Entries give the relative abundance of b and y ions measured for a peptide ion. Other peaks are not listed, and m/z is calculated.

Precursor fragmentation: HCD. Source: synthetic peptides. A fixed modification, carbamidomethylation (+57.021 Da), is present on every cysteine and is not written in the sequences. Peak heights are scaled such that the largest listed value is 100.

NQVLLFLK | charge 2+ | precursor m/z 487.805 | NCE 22
147.113 8 y1
243.109 65 b2
260.197 7 y2
342.177 19 b3
407.265 15 y3
430.784 6 y7^2+
455.261 5 b4
520.349 20 y4
568.345 3 b5
633.433 60 y5
715.414 2 b6
732.502 100 y6
828.498 1 b7
860.560 2 y7

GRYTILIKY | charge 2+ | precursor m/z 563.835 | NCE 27
182.081 12 y1
214.130 1 b2
296.166 1 b5^2+
310.176 34 y2
352.708 3 b6^2+
409.250 1 b7^2+
423.260 4 y3
478.241 1 b4
536.344 2 y4
591.325 9 b5
704.409 43 b6
817.493 100 b7
913.539 1 y7
945.588 6 b8

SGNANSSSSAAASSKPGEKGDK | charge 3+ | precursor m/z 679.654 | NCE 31
145.061 20 b2
147.113 11 y1
259.104 40 b3
319.161 20 y3
330.141 26 b4
552.288 9 y11^2+
587.807 14 y12^2+
623.325 13 y13^2+
666.841 16 y14^2+
710.357 37 y15^2+
730.373 62 y7
753.873 66 y16^2+
797.389 91 y17^2+
854.411 100 y18^2+
889.929 32 y19^2+
945.500 9 y9
1032.532 25 y10
1103.569 19 y11
1174.606 14 y12

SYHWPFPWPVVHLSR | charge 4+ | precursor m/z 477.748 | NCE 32
175.119 4 y1
251.103 1 b2
256.651 10 y4^2+
262.151 5 y2
269.833 2 y7^3+
287.624 1 b4^2+
306.185 10 y5^2+
336.150 12 b5^2+
355.719 6 y6^2+
364.210 15 y9^3+
375.235 14 y3
388.162 29 b3
404.245 85 y7^2+
409.685 3 b6^2+
458.211 6 b7^2+
497.285 11 y8^2+
512.294 28 y4
545.811 7 y9^2+
574.241 21 b4
611.362 38 y5
619.346 1 y10^2+
649.311 1 b10^2+
671.294 24 b5
710.431 15 y6
807.484 100 y7
818.362 14 b6
915.415 1 b7
993.563 2 y8
1090.616 1 y9

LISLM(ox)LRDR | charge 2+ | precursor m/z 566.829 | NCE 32
175.119 100 y1
227.175 33 b2
280.169 2 y4^2+
290.146 9 y2
314.207 15 b3
353.687 3 y5^2+
410.229 3 y6^2+
427.292 2 b4
453.745 21 y7^2+
510.287 10 y8^2+
574.327 2 b5
706.366 3 y5
819.451 2 y6
843.512 8 b7
906.483 11 y7
958.539 28 b8

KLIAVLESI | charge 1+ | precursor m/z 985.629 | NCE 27
355.270 13 b3
426.307 28 b4
525.376 89 b5
631.366 5 y6
638.460 79 b6
767.503 100 b7
854.535 48 b8

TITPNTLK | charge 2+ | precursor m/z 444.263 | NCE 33
147.113 17 y1
215.139 45 b2
260.197 5 y2
286.674 6 y5^2+
316.187 7 b3
337.198 7 y6^2+
361.245 9 y3
475.287 8 y4
527.282 8 b5
572.340 47 y5
673.388 100 y6
786.472 2 y7

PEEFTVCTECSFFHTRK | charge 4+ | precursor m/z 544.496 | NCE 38
147.113 70 y1
227.103 69 b2
303.214 15 y2
356.145 100 b3
404.262 34 y3
418.232 9 y6^2+
461.748 12 y7^2+
503.214 30 b4
541.320 53 y4
541.764 52 y8^2+
604.261 30 b5
606.285 25 y9^2+
656.809 25 y10^2+
688.389 43 y5
736.824 30 y11^2+
835.457 32 y6
922.489 41 y7
1082.520 22 y8

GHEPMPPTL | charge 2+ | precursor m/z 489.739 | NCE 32
132.102 44 y1
195.088 89 b2
324.130 90 b3
330.202 38 y3
421.183 28 b4
427.255 46 y4
552.224 100 b5

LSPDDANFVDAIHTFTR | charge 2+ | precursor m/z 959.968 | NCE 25
175.119 1 y1
201.123 1 b2
423.235 3 y3
524.283 5 y4
528.230 1 b5
599.267 2 b6
660.838 1 y11^2+
661.342 13 y5
696.357 3 y12^2+
713.310 1 b7
753.870 8 y13^2+
774.426 4 y6
845.463 8 y7
859.910 100 y15^2+
903.426 11 y16^2+
1059.558 11 y9
1074.474 1 b10
1145.511 1 b11
1206.627 6 y10
1258.595 2 b12
1320.670 7 y11
1391.707 4 y12
1395.654 4 b13
1621.760 1 y14
1718.813 1 y15

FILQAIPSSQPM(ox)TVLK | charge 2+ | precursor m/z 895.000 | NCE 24
147.113 1 y1
260.197 2 y2
261.160 7 b2
359.265 1 y3
374.244 3 b3
460.250 4 y8^2+
460.313 1 y4
502.302 4 b4
552.292 3 y10^2+
573.340 31 b5
607.348 1 y5
608.834 1 y11^2+
686.424 21 b6
704.401 6 y6
708.382 1 y13^2+
764.924 2 y14^2+
783.476 1 b7
832.460 1 y7
870.508 1 b8
919.492 1 y8
1006.524 2 y9
1103.577 100 y10
1216.661 10 y11
1287.698 7 y12
1415.756 2 y13
1430.735 1 b13
1528.840 1 y14
1529.803 1 b14
1642.887 1 b15